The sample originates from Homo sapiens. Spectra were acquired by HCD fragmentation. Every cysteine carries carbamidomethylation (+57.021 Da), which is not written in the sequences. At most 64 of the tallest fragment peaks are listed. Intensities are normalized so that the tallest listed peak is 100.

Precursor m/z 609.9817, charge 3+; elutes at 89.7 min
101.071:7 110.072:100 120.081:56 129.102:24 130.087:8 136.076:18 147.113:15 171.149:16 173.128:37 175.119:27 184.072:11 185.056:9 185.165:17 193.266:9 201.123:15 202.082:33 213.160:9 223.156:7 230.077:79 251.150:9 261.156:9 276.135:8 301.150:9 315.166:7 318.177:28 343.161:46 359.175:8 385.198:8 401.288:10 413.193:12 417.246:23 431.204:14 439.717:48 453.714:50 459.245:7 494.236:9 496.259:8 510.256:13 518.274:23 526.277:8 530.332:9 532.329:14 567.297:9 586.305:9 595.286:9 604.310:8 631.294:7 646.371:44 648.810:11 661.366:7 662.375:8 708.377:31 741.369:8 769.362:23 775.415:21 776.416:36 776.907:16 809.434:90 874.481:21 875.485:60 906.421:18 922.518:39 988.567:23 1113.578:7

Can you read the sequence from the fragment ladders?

Precursor m/z 609.9817, charge 3+, neutral mass 1826.923 Da.

y ladder as read from the C-terminus, with water plus a proton (19.018) as the base:
y1 175.119: +156.101 = R
y3 401.288: +226.169 = perhaps L/I + L/I
y4 532.329: +131.041 = M
y5 646.371: +114.042 = N
y6 809.434: +163.063 = Y
y7 922.518: +113.084 = L/I
Step from the final y ion to the whole peptide (MH+): 905.41 = an open gap

Take a proton (1.007) as the start and read the b series from the N-terminus:
b(n) 276.135: +275.128 = a mass that would fit F + Q, or K + M(+15.99)
b(n) 413.193: +137.058 = H
b(n) 526.277: +113.084 = L/I
b(n) 769.362: +243.085 = a mass that would fit D + Q, or E + N, or G + W
b(n) 906.421: +137.059 = H

These steps get as far as [275.128 Da]HL[243.085 Da]HLYNM[226.169 Da]R, leaving the gaps open. Leu and Ile weigh the same, so both are written L.

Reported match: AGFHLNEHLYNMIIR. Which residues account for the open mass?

Gap 275.128 -> AGF (275.127)
Gap 243.085 -> NE (243.086)
Gap 226.169 -> II (226.168)
Total: 1826.925 Da calculated, 1826.923 Da from the precursor.

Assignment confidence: 99%
Peaks accounted for: [(101.07, "a2"), (110.07, "imm(H)"), (120.08, "imm(F)"), (136.08, "imm(Y)"), (175.12, "y1"), (223.16, "int(HL-CO)"), (251.15, "int(HL)"), (276.14, "b3"), (359.18, "int(NMI)"), (385.20, "a4"), (401.29, "y3"), (413.19, "b4"), (453.71, "b8(2+)"), (494.24, "int(HLNE)"), (510.26, "b9(2+)"), (518.27, "y12(3+)"), (526.28, "b5"), (532.33, "y4"), (567.30, "y13(3+)"), (586.31, "y9-NH3(2+)"), (604.31, "precursor-NH3(3+)"), (646.37, "y5"), (648.81, "b11(2+)"), (708.38, "y11(2+)"), (741.37, "a7"), (769.36, "b7"), (776.91, "y12(2+)"), (809.43, "y6"), (906.42, "b8"), (922.52, "y7")]